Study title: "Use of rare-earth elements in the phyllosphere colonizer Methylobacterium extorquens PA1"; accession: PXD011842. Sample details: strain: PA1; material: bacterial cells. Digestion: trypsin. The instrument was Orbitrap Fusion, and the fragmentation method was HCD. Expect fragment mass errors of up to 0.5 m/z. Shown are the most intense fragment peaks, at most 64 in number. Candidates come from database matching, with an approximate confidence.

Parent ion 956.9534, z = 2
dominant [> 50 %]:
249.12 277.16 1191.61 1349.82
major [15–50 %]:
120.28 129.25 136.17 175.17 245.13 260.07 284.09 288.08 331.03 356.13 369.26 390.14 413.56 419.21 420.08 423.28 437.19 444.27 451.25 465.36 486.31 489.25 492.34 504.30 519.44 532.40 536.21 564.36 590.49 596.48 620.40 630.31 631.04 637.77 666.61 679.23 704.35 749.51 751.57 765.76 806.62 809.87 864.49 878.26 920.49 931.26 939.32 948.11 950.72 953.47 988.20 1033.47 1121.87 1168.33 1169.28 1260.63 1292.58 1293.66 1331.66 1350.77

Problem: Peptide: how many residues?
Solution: Peptide length = 17 residues.

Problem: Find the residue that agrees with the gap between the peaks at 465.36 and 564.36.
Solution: A residue mass of 99.07, that of valine (V), matches the observed gap of 99.00.

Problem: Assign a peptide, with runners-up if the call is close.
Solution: YLMGVGTPDDLMQSVMR (very strong, 99%)

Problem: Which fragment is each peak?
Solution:
- y1, 175.17
- a2, 249.12
- b2, 277.16
- b3-H2O, 390.14
- a4, 437.19
- b4, 465.36
- y4, 492.34
- b5, 564.36
- y10++, 596.48
- y5, 620.40
- y12-H2O++, 666.61
- b7-H2O, 704.35
- y7, 864.49
- precursor-H2O++, 948.11
- y10, 1191.61
- y11, 1292.58
- y12-H2O, 1331.66
- y12, 1349.82
- y12 M+1, 1350.77

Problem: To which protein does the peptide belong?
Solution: Queuine tRNA-ribosyltransferase (tgt, A0A1S1P333), residues 251 to 267.

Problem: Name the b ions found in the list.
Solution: b2, b4 and b5.

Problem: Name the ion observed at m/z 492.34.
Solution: The peak at m/z 492.34 belongs to y4, i.e. the last 4 residues (SVMR), charge 1+.